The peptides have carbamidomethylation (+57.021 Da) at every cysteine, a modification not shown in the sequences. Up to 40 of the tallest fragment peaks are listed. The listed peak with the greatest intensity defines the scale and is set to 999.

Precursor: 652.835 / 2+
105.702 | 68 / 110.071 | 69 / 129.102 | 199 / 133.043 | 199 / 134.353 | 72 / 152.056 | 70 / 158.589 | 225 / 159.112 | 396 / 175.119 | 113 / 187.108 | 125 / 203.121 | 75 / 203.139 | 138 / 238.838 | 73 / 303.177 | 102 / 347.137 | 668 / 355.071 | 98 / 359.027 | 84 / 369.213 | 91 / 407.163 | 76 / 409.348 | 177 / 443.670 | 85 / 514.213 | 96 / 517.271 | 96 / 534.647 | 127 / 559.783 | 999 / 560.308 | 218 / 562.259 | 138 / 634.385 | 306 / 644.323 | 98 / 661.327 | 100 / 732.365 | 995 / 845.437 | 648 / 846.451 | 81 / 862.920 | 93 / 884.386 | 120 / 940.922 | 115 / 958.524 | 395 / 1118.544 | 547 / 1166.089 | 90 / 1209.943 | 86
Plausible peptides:
1) SVCLIGDKEQR (very strong)
Mods: only the fixed ones
Chemical formula: C53H93N17O19S
Calculated monoisotopic mass: 1303.6554 Da
Share of listed intensity explained: 64%
Bond coverage: 7 of 10
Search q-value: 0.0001
Taxon: Homo sapiens
Stretches of unproven order: S1-V2, G6-D7, K8-E9
Assignments: 133.04 = immonium C(cam); 159.11 = a2; 175.12 = y1; 187.11 = b2; 303.18 = y2; 347.14 = b3; 559.78 = y9++; 560.31 = y4; 644.32 = precursor-NH3++; 732.37 = y6; 845.44 = y7; 958.52 = y8; 1118.54 = y9

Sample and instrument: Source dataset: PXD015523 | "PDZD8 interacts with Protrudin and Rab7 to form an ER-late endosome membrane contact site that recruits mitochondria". This sample is of Homo sapiens origin. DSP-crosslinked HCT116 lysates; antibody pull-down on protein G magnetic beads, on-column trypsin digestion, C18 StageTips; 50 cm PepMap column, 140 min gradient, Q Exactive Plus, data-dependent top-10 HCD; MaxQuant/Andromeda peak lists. Sample details: strain: HCT116; material: cells; treatment: DSP crosslinking; extract: immunoprecipitation, on-bead tryptic digest. The sample was digested using trypsin. What were the spectra measured on? Q Exactive Plus. Processing: isotope clusters collapsed and converted to charge 1; other peaks left as measured.